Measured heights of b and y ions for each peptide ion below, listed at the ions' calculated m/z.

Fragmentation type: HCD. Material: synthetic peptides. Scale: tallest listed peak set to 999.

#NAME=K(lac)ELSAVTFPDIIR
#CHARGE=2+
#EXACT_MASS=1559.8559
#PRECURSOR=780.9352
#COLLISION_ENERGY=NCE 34
│ m/z │ norm. int. │ ion │
│ 175.119 │ 214 │ y1 │
│ 288.203 │ 59 │ y2 │
│ 330.166 │ 780 │ b2 │
│ 401.287 │ 355 │ y3 │
│ 443.250 │ 431 │ b3 │
│ 516.314 │ 20 │ y4 │
│ 530.282 │ 51 │ b4 │
│ 601.319 │ 48 │ b5 │
│ 613.367 │ 408 │ y5 │
│ 700.388 │ 16 │ b6 │
│ 760.435 │ 307 │ y6 │
│ 861.483 │ 891 │ y7 │
│ 960.551 │ 661 │ y8 │
│ 1031.588 │ 579 │ y9 │
│ 1118.620 │ 999 │ y10 │
│ 1231.704 │ 851 │ y11 │
│ 1360.747 │ 190 │ y12 │

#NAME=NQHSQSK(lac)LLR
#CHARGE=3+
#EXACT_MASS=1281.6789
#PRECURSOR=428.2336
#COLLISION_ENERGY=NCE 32
│ m/z │ norm. int. │ ion │
│ 175.119 │ 369 │ y1 │
│ 201.147 │ 93 │ y3^2 │
│ 234.104 │ 33 │ b4^2 │
│ 243.109 │ 38 │ b2 │
│ 288.203 │ 661 │ y2 │
│ 298.133 │ 18 │ b5^2 │
│ 301.205 │ 90 │ y4^2 │
│ 341.649 │ 1 │ b6^2 │
│ 344.721 │ 79 │ y5^2 │
│ 380.168 │ 73 │ b3 │
│ 401.287 │ 999 │ y3 │
│ 441.707 │ 29 │ b7^2 │
│ 467.200 │ 61 │ b4 │
│ 498.249 │ 2 │ b8^2 │
│ 520.796 │ 65 │ y8^2 │
│ 584.825 │ 10 │ y9^2 │
│ 595.258 │ 97 │ b5 │
│ 601.403 │ 232 │ y4 │
│ 682.290 │ 120 │ b6 │
│ 688.435 │ 285 │ y5 │
│ 816.494 │ 33 │ y6 │
│ 882.406 │ 6 │ b7 │
│ 903.526 │ 52 │ y7 │
│ 995.490 │ 1 │ b8 │

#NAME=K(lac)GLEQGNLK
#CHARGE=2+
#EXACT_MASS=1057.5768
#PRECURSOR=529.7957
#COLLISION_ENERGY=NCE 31
│ m/z │ norm. int. │ ion │
│ 147.113 │ 999 │ y1 │
│ 216.134 │ 51 │ y4^2 │
│ 250.639 │ 9 │ b4^2 │
│ 258.145 │ 243 │ b2 │
│ 260.197 │ 72 │ y2 │
│ 280.164 │ 23 │ y5^2 │
│ 343.179 │ 13 │ b6^2 │
│ 344.685 │ 4 │ y6^2 │
│ 371.229 │ 256 │ b3 │
│ 374.240 │ 182 │ y3 │
│ 431.261 │ 538 │ y4 │
│ 500.271 │ 303 │ b4 │
│ 559.320 │ 153 │ y5 │
│ 628.330 │ 9 │ b5 │
│ 685.352 │ 25 │ b6 │
│ 688.362 │ 248 │ y6 │
│ 801.446 │ 194 │ y7 │
│ 858.468 │ 319 │ y8 │
│ 912.479 │ 14 │ b8 │

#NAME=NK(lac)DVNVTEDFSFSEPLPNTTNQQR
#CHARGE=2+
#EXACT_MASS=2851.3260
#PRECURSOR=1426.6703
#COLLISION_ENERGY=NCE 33
│ m/z │ norm. int. │ ion │
│ 175.119 │ 599 │ y1 │
│ 315.166 │ 466 │ b2 │
│ 430.193 │ 435 │ b3 │
│ 742.373 │ 406 │ b6 │
│ 958.470 │ 979 │ y8 │
│ 1168.607 │ 999 │ y10 │